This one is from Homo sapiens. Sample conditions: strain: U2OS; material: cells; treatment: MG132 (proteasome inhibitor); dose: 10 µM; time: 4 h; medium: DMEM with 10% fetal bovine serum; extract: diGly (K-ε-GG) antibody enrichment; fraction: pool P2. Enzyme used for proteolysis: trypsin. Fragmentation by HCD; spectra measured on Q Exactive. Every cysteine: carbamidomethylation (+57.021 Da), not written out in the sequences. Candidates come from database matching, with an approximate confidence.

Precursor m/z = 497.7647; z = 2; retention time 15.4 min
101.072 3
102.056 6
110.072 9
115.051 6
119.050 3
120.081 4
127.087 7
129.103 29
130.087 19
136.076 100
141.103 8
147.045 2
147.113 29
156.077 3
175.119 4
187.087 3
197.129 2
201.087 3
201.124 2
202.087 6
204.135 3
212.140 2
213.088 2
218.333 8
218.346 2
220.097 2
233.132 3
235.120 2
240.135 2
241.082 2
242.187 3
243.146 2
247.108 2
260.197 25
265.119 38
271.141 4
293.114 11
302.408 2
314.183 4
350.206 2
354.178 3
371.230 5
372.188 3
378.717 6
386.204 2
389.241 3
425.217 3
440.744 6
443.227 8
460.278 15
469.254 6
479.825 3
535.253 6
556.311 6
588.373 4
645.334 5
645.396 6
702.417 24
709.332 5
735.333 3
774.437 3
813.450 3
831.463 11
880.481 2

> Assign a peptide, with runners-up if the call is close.
1) YEK(+114.04)AEIK	99%

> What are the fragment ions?
m/z 102.056: Imm-E
m/z 129.103: y1-H2O
m/z 130.087: y1-NH3
m/z 136.076: Imm-Y
m/z 147.113: y1
m/z 201.087: AE internal
m/z 242.187: y2-H2O
m/z 260.197: y2
m/z 265.119: a2
m/z 293.114: b2
m/z 314.183: K(+114.04)A internal
m/z 354.178: EK(+114.04)-H2O internal
m/z 371.230: y3-H2O
m/z 372.188: EK(+114.04) internal
m/z 389.241: y3
m/z 425.217: EK(+114.04)A-H2O internal
m/z 443.227: EK(+114.04)A internal
m/z 460.278: y4
m/z 535.253: b3
m/z 556.311: K(+114.04)AEI internal
m/z 702.417: y5
m/z 735.333: b5
m/z 813.450: y6-H2O
m/z 831.463: y6

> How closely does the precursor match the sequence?
Computed m/z 497.7638, giving +1.7 ppm error.

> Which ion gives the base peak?
The ion at m/z 136.076 is Imm-Y, corresponding to the immonium ion of tyrosine.

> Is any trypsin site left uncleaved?
It has none.